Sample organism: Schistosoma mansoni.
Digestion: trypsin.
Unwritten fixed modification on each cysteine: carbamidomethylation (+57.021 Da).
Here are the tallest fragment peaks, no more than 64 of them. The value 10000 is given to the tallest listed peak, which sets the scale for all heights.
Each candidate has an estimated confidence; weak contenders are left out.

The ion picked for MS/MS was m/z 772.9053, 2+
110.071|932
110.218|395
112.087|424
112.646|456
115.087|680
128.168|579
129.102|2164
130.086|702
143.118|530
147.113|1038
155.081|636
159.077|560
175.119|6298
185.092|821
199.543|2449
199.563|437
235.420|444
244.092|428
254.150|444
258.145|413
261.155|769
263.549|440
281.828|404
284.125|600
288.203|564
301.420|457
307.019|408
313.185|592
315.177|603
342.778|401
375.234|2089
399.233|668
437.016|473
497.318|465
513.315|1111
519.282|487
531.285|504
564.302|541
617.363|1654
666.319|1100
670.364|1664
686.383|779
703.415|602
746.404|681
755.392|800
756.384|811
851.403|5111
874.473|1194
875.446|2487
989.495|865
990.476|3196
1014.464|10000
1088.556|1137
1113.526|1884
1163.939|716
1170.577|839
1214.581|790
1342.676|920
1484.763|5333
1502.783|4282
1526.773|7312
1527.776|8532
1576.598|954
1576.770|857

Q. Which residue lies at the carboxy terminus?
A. R = arginine.

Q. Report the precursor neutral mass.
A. Take the m/z, subtract 1.00728, multiply what remains by 2, and you get 1543.796 Da.

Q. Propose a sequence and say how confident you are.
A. LRERDEELESLR (0.99)

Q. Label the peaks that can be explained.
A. 175.119 [y1], 288.203 [y2], 375.234 [y3], 617.363 [y5], 746.404 [y6], 875.446 [y7], 990.476 [y8], 399.233 [b3], 670.364 [b5], 1170.577 [b9], 112.087 [imm. R-NH3]
Probable co-eluting peptide: AASTTVYGQSGPYSR, 2+, precursor 772.87. Ions: 666.319 [y6], 851.403 [y8], 1014.464 [y9], 1113.526 [y10], 1214.581 [y11]